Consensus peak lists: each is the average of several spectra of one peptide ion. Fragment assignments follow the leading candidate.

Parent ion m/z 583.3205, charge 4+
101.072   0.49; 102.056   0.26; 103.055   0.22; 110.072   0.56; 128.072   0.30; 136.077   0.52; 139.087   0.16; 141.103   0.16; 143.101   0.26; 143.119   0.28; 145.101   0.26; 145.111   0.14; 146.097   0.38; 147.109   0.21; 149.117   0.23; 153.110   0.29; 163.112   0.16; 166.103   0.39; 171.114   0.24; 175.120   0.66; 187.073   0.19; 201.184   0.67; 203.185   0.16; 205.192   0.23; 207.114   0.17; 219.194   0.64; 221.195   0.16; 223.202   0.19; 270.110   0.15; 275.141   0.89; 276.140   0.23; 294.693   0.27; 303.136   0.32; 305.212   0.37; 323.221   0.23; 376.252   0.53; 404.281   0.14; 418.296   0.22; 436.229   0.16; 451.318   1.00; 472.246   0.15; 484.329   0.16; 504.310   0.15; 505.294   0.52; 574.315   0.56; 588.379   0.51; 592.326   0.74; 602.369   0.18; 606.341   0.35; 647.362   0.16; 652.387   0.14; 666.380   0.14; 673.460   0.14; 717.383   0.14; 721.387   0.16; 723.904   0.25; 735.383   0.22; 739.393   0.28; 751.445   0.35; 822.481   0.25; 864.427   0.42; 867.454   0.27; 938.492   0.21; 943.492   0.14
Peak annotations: 451.318 = y1 +K[iTRAQ8plex] | 588.379 = y2 +H | 294.693 = y2(2+) | 751.445 = y3 +Y | 822.481 = y4 +A | 647.362 = y9(2+) | 376.252 = b1 +[iTRAQ8plex]-A | 505.294 = b2 +E | 592.326 = b3 +S | 739.393 = b4 +F | 867.454 = b5 +Q | 938.492 = b6 +A | 723.904 = y11-NH3(2+) | 574.315 = b3-H2O | 721.387 = b4-H2O | 101.072 = immonium Q | 102.056 = immonium E | 110.072 = immonium H | 136.077 = immonium Y | 305.212 = tag ion
Proposed sequence: [iTRAQ8plex]-AESFQAVADATLAYHK[iTRAQ8plex], 99%
Mods: an iTRAQ 8-plex tag on the N-terminus and an iTRAQ 8-plex tag on K16
Formula: C91[13C]14H164N26[15N]2O31
Share of listed intensity explained: 42%
From protein: ADP-L-glycero-D-manno-heptose-6-epimerase (hldD, P67910)
Position in protein: 240-255
Stretches of unproven order: A8-L12

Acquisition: Taxon: Escherichia coli. Tandem mass spectra were obtained by HCD.